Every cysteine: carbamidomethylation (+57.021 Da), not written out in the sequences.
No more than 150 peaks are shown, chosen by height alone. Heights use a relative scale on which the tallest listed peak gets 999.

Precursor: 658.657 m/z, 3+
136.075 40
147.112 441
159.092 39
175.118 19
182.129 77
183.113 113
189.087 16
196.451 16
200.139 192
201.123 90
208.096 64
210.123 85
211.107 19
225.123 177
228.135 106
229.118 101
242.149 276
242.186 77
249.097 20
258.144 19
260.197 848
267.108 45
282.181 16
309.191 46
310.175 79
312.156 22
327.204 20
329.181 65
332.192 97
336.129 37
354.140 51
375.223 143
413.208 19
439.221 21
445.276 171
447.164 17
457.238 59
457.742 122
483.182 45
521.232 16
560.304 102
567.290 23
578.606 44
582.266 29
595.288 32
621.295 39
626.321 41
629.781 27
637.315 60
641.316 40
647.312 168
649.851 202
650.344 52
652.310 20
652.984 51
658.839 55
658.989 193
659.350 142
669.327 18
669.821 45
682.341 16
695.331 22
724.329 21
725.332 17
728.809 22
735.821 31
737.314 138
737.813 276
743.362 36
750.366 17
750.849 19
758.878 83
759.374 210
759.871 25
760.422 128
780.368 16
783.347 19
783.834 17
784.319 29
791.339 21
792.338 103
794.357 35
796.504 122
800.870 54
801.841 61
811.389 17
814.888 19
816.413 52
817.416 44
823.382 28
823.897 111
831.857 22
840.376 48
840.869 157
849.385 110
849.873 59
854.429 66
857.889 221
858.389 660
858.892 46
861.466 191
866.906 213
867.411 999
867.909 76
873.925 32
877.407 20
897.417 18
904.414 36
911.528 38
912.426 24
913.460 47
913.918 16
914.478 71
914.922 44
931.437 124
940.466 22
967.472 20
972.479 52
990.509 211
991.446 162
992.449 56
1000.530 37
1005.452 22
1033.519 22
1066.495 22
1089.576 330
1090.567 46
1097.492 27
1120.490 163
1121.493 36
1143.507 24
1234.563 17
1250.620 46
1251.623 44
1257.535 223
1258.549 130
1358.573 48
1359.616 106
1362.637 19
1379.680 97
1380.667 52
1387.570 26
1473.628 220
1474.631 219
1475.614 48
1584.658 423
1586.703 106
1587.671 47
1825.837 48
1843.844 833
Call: LQSEHESLRQEFDDLK (99%)
Monoisotopic mass: 1972.9490 Da
Matched intensity: 34%
Cleavages seen: 9 of 15
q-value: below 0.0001
Protein match: GRIP domain-containing protein (SMACR_06837, A0A8S8ZL06)
Protein positions: 649-664
Observed mass: 1972.949 Da
Stretches of unproven order: L1-Q2, S7-E11, F12-D13
Identified fragments: y1 147.112, y2 260.197, y3 375.223, y5 637.315, y10 1250.620, y11 1379.680, y12^2+ 758.878, y13^2+ 823.382, y14^2+ 866.906, b2 242.149, b3 329.181, b5 595.288, b6 724.329, b11^2+ 669.327, b14^2+ 857.889, y2-H2O 242.186, y7-NH3 877.407, y11-NH3 1362.637, y12-NH3^2+ 750.366, y13-NH3^2+ 814.888, y14-NH3^2+ 858.389, y15-NH3 1843.844, b2-NH3 225.123, b3-NH3 312.156, b14-NH3^2+ 849.385, a5 567.290, parent-NH3^3+ 652.984, internal SEH-H2O 336.129, internal SEH 354.140, internal SEHE 483.182, b6 isotope 725.332, y14-NH3^2+ isotope 858.892, y10 isotope 1251.623

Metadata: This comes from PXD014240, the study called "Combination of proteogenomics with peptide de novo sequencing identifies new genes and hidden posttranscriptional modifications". This one is from Sordaria macrospora. Experimental condition: strain: R19027 (wild type); genotype: wild type; genome: PRJNA391581; material: mycelium; time: 7 days; medium: BMM liquid medium; method: trypsin digestion, pH 8. Digestion: trypsin.